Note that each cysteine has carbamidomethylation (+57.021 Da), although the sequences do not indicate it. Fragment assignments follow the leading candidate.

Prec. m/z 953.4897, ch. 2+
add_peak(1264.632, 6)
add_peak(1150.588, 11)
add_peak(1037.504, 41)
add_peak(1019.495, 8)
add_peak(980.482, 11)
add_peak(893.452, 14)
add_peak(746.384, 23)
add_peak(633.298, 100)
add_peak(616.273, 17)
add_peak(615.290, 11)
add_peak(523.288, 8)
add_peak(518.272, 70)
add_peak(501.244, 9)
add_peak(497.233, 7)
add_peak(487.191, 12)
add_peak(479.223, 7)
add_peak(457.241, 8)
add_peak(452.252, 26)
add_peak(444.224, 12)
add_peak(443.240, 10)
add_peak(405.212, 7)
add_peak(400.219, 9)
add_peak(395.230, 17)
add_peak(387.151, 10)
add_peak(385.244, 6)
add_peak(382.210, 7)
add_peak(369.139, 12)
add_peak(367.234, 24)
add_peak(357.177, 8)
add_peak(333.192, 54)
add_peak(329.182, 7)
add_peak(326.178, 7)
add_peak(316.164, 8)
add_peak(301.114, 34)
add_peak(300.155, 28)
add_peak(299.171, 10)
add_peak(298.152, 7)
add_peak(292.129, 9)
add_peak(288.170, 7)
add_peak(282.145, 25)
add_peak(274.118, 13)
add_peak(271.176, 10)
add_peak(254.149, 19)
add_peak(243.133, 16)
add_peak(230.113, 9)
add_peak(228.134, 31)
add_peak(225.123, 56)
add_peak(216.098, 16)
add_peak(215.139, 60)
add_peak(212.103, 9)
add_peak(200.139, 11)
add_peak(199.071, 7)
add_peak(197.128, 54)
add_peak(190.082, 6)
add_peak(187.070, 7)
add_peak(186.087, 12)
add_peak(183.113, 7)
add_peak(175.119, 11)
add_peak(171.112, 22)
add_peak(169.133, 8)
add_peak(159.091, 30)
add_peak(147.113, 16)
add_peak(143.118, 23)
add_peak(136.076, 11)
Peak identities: 147.11 (y1 +K); 333.19 (y2 +W); 518.27 (y4 +GQ); 633.30 (y5 +N(deam)); 746.38 (y6 +I); 893.45 (y7 +F); 980.48 (y8 +S); 1037.50 (y9 +G); 1150.59 (y10 +I); 1264.63 (y11 +N); 243.13 (b2 +EI); 300.16 (b3 +G); 316.16 (y2-NH3); 443.24 (y3-H2O); 444.22 (y3-NH3); 501.24 (y4-NH3); 616.27 (y5-NH3); 1019.50 (y9-H2O); 225.12 (b2-H2O); 282.15 (b3-H2O); 395.23 (b4-H2O); 452.25 (b5-H2O); 523.29 (b6-H2O); 215.14 (a2); 143.12 (IG-CO internal); 171.11 (IG internal); 186.09 (GQ internal); 200.14 (NI-CO internal); 212.10 (GAT-H2O internal); 216.10 (TN internal); 228.13 (NI internal); 230.11 (GAT internal); 274.12 (GSF-H2O internal); 292.13 (GSF internal); 299.17 (GLGA internal); 301.11 (N(deam)GQ internal); 329.18 (TNI internal); 400.22 (ATNI internal); 405.21 (IGSF internal); 487.19 (N(deam)GQW internal); 159.09 (immonium W)
Peptide matches:
#1 EIGLGATNIGSFIN(deam)GQWK (prob. 99%)
Modified residues: deamidation on N14 | Chemical formula: C86H132N22O27 | Calculated mass: 1904.9632 Da | Precursor mass error: +0.8 ppm | Matched intensity: 78% | Cleavages seen: 12 of 17 | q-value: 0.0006 | Measured neutral mass: 1904.965 Da | Order taken from the database: E1-I2, L4-T7, G15-Q16

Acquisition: Protease used: trypsin. Acquired with HCD fragmentation.